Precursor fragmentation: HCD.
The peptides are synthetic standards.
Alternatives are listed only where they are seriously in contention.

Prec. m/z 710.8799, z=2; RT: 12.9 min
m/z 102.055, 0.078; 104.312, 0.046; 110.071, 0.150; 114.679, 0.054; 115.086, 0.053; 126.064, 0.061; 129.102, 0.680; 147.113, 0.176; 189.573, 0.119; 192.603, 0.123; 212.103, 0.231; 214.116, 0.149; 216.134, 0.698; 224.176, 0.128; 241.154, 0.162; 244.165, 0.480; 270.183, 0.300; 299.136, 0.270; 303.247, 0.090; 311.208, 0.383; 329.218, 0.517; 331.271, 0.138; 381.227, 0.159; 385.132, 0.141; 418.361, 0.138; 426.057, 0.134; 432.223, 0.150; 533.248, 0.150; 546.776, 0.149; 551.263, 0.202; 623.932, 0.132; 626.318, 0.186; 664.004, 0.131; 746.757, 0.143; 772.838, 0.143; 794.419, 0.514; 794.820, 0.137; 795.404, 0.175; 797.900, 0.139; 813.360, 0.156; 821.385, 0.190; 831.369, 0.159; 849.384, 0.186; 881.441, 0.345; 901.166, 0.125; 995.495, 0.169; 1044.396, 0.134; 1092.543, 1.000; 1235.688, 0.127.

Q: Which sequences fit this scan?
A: {"SKLPNSPAASSHPK": "secure"}

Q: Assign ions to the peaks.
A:
m/z 147.11: y1+
m/z 244.17: y2+
m/z 381.23: y3+
m/z 626.32: y6+
m/z 794.42: y8+
m/z 881.44: y9+
m/z 995.50: y10+
m/z 1092.54: y11+
m/z 546.78: y11++
m/z 216.13: b2+
m/z 329.22: b3+
m/z 129.10: y1-H2O+
m/z 432.22: y9-H2O++
m/z 311.21: b3-H2O+
m/z 212.10: int. PN
m/z 299.14: int. PNS
m/z 110.07: immonium H

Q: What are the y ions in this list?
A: y1, y2, y3, y6, y8, y9, y10 and y11.

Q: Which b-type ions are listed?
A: b2 and b3.